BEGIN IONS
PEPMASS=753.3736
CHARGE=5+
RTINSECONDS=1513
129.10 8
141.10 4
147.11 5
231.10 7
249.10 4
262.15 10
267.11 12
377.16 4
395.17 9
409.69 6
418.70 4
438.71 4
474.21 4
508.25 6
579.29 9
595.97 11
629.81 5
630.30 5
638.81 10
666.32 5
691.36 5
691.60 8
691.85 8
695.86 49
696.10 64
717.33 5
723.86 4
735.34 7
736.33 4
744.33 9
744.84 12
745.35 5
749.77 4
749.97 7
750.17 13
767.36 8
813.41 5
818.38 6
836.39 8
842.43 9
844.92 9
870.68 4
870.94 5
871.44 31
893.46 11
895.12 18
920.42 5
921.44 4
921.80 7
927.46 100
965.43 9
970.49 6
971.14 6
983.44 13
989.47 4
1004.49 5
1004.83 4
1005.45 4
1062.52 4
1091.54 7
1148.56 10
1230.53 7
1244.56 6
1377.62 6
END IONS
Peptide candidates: {"EHQLASSTEPASSSRPPSQPPVPRPEHC[+57.0215]EGAAAGLK": 0.90}
Mods: carbamidomethylation on C28
Precursor mass error: +3.6 ppm
Explained intensity: 53%
Cleavages seen: 15 of 35
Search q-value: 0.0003
Measured neutral mass: 3761.832 Da
Peak identities: 129.10 = y1-H2O | 147.11 = y1 | 231.10 = internal TE | 249.10 = b2-H2O | 267.11 = b2 | 377.16 = b3-H2O | 395.17 = b3 | 418.70 = b8-H2O++ | 438.71 = y9++ | 508.25 = b4 | 579.29 = b5 | 595.97 = y17+++ | 666.32 = b6 | 735.34 = b7-H2O | 736.33 = b7-NH3 | 749.77 = p-H2O^5 | 749.97 = p-NH3^5 | 750.17 = p-NH3^5 isotope | 813.41 = y23+++ | 836.39 = b8-H2O | 842.43 = y24+++ | 844.92 = y16++ | 871.44 = y25+++ | 893.46 = y17++ | 895.12 = y26+++ | 927.46 = y27+++ | 965.43 = b9-H2O | 970.49 = y28+++ | 983.44 = b9 | 989.47 = b19++

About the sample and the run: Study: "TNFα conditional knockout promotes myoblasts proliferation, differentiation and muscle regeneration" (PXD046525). The sample was prepared from Mus musculus. The sample: material: primary myoblasts; genotype: floxed control (Tnf flox); time: 2 days differentiation; extract: cytoplasmic protein fraction. Digest: trypsin. Acquired on Orbitrap Exploris 480 with HCD.